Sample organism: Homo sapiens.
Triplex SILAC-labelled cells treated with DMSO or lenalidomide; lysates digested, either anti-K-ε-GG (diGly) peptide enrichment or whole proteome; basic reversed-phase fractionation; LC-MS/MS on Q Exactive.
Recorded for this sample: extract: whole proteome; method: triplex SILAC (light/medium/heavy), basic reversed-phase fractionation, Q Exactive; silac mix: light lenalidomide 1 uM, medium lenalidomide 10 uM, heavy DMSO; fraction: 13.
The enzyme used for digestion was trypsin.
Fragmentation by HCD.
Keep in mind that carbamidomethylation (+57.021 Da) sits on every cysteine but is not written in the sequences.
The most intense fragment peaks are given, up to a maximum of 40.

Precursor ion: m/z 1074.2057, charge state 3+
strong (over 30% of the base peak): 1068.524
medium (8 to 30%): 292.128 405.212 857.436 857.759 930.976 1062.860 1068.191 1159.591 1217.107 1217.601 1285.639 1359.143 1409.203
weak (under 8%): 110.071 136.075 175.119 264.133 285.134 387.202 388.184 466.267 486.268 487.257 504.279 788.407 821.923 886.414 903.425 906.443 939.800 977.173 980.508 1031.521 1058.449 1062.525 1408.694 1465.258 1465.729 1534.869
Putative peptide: QYLVFHDGDSVVFAGPAGNSVETRGELLSR (prob. 90%)
Chemical formula: C142H218N40O46
Calculated mass: 3219.5949 Da
Error: +0.1 ppm
Backbone bonds with an ion: 13 of 29
Measured neutral mass: 3219.595 Da
Order not shown by the fragments: G8-V11, G15-E22, T23-S29
Assignments: immonium H (110.071), immonium Y (136.075), y1 (175.119), a2 (264.133), FH internal (285.134), b2 (292.128), b3-H2O (387.202), b3-NH3 (388.184), b3 (405.212), y8 2+ (466.267), b4-H2O (486.268), b4-NH3 (487.257), b4 (504.279), b6 (788.407), y16 2+ (821.923), y17 2+ (857.436), b7-NH3 (886.414), b7 (903.425), y18 2+ (930.976), y19 2+ (980.508), y29 3+ (1031.521), b9-NH3 (1058.449), prec-H2O 3+ (1068.191), prec-NH3 3+ (1068.524), y23 2+ (1159.591), y24 2+ (1217.107), y24 2+ isotope (1217.601), y25 2+ (1285.639), y26 2+ (1359.143), y27 2+ (1408.694), y27 2+ isotope (1409.203), y28 2+ (1465.258)